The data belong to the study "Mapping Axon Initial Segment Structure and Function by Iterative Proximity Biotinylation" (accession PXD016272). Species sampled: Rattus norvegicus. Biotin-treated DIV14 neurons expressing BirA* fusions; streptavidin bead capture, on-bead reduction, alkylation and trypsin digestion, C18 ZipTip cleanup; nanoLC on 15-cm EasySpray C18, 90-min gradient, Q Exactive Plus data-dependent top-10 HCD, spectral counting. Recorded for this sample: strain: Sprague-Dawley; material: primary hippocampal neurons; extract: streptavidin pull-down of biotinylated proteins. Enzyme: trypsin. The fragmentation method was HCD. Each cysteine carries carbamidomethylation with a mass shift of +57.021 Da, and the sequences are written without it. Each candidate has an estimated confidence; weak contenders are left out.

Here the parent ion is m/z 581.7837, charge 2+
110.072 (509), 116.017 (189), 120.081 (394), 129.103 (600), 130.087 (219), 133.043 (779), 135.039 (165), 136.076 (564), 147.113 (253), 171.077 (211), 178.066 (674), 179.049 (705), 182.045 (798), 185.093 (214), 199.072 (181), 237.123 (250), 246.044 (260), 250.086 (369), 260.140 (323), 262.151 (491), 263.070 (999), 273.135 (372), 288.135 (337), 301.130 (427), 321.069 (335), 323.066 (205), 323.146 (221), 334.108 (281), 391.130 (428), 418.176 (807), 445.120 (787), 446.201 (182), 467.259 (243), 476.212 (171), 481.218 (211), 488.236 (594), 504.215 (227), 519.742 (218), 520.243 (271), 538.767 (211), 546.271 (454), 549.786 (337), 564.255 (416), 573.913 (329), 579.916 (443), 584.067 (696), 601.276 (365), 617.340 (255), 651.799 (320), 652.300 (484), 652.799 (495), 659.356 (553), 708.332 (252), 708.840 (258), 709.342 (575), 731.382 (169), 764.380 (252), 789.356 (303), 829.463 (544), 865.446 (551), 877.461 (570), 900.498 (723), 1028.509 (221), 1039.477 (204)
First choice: DM(ox)AGLLKPAAC (0.99)
Mods: oxidation on M2
Mass error: +0.5 ppm
Explained intensity: 29%
Protein's organism: Rattus norvegicus
Measured neutral mass: 1161.553 Da
What each peak is:
110.072 509 n/a
116.017 189 n/a
120.081 394 n/a
129.103 600 n/a
130.087 219 n/a
133.043 779 imm(C(cam))
135.039 165 n/a
136.076 564 n/a
147.113 253 n/a
171.077 211 n/a
178.066 674 n/a
179.049 705 y1
182.045 798 n/a
185.093 214 n/a
199.072 181 b2-CH4SO
237.123 250 n/a
246.044 260 n/a
250.086 369 y2
260.140 323 n/a
262.151 491 n/a
263.070 999 b2
273.135 372 n/a
288.135 337 n/a
301.130 427 n/a
321.069 335 n/a
323.066 205 n/a
323.146 221 n/a
334.108 281 b3
391.130 428 b4
418.176 807 y4
445.120 787 n/a
446.201 182 n/a
467.259 243 n/a
476.212 171 n/a
481.218 211 n/a
488.236 594 n/a
504.215 227 b5
519.742 218 n/a
520.243 271 n/a
538.767 211 n/a
546.271 454 y5
549.786 337 precursor-CH4SO++
564.255 416 n/a
573.913 329 n/a
579.916 443 n/a
584.067 696 n/a
601.276 365 n/a
617.340 255 n/a
651.799 320 n/a
652.300 484 n/a
652.799 495 n/a
659.356 553 y6
708.332 252 n/a
708.840 258 n/a
709.342 575 n/a
731.382 169 n/a
764.380 252 n/a
789.356 303 n/a
829.463 544 y8
865.446 551 n/a
877.461 570 n/a
900.498 723 y9
1028.509 221 n/a
1039.477 204 n/a